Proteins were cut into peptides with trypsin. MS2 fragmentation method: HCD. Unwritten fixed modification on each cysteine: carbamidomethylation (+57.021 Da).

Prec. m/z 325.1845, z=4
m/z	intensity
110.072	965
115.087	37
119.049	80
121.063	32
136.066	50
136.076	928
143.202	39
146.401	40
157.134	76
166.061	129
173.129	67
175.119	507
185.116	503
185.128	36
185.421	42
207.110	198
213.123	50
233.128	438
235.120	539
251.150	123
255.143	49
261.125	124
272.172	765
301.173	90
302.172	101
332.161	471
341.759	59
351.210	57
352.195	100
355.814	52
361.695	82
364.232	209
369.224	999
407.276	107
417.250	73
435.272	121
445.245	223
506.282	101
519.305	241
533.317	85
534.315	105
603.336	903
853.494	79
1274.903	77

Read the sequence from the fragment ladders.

From precursor m/z 325.1845 and charge 4+, the neutral mass comes to 1296.709 Da.

The y series goes from the C-terminus, and its starting value is water plus a proton (19.018):
y1 175.119: +156.101 = R
y2 272.172: +97.053 = P
y3 369.224: +97.052 = P
y4 506.282: +137.058 = H
y5 603.336: +97.054 = P
Going from the last y ion to the whole peptide (MH+): 694.38 = residues not identified by this step

b series | from N-terminus | start H+ (1.007):
b2 261.125: +260.118 = a gap that could be L/I + M(+15.99), or P + Y
b3 332.161: +71.036 = A
b4 445.245: +113.084 = L/I

Given the precursor mass, the b ion at 445.245 and the y ion at 603.336 break bonds that are 250.14 apart: a gap that could be H + L/I

Reading, N- to C-terminus: (260.118 Da)AL(250.14 Da)PHPPR (unresolved stretches are given as masses). I and L are not distinguished.

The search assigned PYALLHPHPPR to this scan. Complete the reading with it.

260.118 = PY (calculated 260.116)
250.14 = LH (calculated 250.143)
Total: 1296.709 Da calculated, 1296.709 Da from the precursor.

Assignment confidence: 99%
Marked peaks: 175.119: y1; 272.172: y2; 369.224: y3; 185.116: y3++; 506.282: y4; 603.336: y5; 302.172: y5++; 519.305: y9++; 261.125: b2; 332.161: b3; 445.245: b4; 255.143: y2-NH3; 352.195: y3-NH3; 233.128: a2; 417.250: a4; 157.134: internal AL-CO; 185.128: internal AL; 235.120: internal HP; 251.150: internal LH; 364.232: internal LLH; 435.272: internal ALLH; 110.072: H immonium; 136.076: Y immonium